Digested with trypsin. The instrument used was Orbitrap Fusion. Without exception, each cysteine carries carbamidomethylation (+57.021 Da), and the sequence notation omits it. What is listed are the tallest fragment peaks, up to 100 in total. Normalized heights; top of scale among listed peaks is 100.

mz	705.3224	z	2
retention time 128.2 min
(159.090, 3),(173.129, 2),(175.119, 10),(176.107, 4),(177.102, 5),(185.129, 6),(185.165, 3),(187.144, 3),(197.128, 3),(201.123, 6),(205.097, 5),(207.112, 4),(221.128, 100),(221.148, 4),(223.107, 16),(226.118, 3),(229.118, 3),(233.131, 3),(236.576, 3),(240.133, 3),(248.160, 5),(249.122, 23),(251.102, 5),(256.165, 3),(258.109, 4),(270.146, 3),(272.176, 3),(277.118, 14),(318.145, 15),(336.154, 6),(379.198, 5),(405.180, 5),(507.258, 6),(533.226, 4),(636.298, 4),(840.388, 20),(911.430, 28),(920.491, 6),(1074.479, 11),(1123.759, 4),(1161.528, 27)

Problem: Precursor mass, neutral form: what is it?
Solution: Subtract 1.00728 from the m/z and multiply the result by 2: 1408.630 Da.

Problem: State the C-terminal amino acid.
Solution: K (lysine).

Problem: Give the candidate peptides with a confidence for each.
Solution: TFSYAGFEQMTK (prob. 0.99)

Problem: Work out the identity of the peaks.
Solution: int. GF-CO 177.102; int. GF 205.097; a2 221.128; int. SY-CO 223.107; y2 248.160; b2 249.122; int. SY 251.102; int. EQ 258.109; int. FE 277.118; b3-H2O 318.145; b3 336.154; y3 379.198; y4 507.258; y5 636.298; y7 840.388; y8 911.430; y9 1074.479; y10 1161.528

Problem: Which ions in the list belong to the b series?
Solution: b2 and b3.

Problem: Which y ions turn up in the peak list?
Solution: y2, y3, y4, y5, y7, y8, y9 and y10.

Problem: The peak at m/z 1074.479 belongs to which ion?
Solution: m/z 1074.479 is assigned as y9, that is, the last 9 residues (YAGFEQMTK), charge 1+.

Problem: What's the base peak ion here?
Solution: mz=221.128; ion=a2; description=the first 2 residues (TF), charge 1+, minus CO